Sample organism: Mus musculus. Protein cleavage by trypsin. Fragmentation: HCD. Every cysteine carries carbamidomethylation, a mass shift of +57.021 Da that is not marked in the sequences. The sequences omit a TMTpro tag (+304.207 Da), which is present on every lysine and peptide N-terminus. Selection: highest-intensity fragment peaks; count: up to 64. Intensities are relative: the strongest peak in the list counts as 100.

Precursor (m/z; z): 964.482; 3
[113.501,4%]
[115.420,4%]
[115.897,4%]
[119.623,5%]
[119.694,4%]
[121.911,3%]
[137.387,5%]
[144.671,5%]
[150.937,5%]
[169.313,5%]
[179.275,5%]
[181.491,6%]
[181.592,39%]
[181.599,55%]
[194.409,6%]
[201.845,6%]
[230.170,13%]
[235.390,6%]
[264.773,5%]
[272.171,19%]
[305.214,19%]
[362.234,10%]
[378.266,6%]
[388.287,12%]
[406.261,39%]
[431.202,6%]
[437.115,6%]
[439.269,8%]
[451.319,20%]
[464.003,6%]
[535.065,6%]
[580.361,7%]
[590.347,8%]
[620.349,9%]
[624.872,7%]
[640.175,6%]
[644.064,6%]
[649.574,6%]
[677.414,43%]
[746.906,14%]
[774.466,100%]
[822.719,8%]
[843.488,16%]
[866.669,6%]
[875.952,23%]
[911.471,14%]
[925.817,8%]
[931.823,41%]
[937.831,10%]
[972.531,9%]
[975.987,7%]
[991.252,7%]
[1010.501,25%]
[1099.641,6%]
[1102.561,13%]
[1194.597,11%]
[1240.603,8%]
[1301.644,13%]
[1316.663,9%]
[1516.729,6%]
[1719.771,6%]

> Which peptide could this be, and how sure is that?
TPSPKEEDEEAES(+79.97)PPEK (99%)

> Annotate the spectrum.
305.214 = cleaved tag; 378.266 = a1; 406.261 = b1; 451.319 = y1; 580.361 = y2; 590.347 = b3; 624.872 = b6++; 677.414 = y3; 746.906 = b8++; 774.466 = y4; 843.488 = y5-H3PO4; 875.952 = b10++; 911.471 = b11++; 931.823 = p-H3PO4+++; 972.531 = y6-H3PO4; 975.987 = b12++; 1010.501 = b13-H3PO4++; 1102.561 = y14-H3PO4++; 1194.597 = y16-H3PO4++; 1301.644 = y9-H3PO4